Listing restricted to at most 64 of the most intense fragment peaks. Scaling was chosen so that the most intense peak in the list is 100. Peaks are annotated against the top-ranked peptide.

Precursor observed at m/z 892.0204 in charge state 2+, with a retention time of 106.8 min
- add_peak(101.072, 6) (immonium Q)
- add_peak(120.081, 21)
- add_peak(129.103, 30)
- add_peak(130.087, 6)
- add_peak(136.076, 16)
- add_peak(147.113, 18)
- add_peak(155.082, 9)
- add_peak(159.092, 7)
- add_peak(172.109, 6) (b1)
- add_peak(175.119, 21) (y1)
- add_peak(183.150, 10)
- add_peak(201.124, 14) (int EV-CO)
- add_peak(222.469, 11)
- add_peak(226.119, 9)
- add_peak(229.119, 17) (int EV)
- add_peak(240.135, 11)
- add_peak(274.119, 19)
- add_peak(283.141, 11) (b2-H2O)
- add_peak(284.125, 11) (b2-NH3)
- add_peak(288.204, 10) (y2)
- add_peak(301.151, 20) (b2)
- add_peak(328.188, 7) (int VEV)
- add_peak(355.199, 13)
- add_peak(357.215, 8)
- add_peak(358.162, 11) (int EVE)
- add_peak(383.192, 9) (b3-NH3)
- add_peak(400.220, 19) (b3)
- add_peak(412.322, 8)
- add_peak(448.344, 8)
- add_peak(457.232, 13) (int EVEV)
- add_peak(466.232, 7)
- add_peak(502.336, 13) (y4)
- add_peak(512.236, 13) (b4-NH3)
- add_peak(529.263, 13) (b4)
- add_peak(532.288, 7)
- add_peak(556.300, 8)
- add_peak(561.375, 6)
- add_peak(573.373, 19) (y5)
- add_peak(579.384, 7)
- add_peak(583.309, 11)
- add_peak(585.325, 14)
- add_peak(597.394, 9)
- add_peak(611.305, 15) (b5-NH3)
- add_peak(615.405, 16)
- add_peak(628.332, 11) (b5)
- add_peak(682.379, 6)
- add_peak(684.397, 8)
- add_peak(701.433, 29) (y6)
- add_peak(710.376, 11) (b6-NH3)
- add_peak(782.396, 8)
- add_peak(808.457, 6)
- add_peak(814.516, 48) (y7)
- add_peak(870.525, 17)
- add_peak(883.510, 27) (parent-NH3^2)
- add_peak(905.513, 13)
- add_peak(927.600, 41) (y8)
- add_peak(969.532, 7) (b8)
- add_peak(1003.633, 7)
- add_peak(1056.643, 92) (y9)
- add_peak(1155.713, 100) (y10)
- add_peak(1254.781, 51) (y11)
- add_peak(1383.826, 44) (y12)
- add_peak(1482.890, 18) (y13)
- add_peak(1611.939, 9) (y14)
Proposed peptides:
- (+43.01)-KEVEVVEIIQATIIR (very strong)
Modified residues: carbamylation on the N-terminus; Chemical formula: C79H139N21O25; Precursor mass error: +0.6 ppm; Intensity explained: 68%; Bond coverage: 13 of 14; Taxon: Homo sapiens; Observed mass: 1782.026 Da

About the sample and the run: The sample under study is from Homo sapiens. The sample: material: bladder tissue; method: LC-MS/MS, Q Exactive HF. The digestion used trypsin. Precursor fragmentation: HCD.